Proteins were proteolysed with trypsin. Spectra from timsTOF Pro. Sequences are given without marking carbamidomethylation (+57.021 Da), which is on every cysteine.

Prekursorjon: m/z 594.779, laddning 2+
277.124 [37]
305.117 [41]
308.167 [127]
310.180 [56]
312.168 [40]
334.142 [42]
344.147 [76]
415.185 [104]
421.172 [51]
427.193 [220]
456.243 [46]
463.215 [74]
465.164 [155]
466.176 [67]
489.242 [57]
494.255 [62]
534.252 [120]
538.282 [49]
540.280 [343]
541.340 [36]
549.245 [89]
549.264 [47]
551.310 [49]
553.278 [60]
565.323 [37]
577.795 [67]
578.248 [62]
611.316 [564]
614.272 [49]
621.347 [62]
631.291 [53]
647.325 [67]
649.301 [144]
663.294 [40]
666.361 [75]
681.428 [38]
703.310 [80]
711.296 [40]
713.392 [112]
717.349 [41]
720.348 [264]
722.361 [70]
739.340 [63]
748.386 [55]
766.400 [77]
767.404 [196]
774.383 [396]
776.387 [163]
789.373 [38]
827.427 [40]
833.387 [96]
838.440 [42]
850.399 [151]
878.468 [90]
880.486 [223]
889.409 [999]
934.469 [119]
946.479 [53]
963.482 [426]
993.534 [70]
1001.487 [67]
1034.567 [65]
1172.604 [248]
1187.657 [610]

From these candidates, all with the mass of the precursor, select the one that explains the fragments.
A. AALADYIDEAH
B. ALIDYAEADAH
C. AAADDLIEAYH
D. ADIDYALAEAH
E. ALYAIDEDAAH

The answer is D.

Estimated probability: 99%
Explained peaks: [(344.147, "internal-DID"), (415.185, "b4"), (427.193, "y4"), (540.280, "y5"), (578.248, "b5"), (611.316, "y6"), (774.383, "y7"), (889.409, "y8")]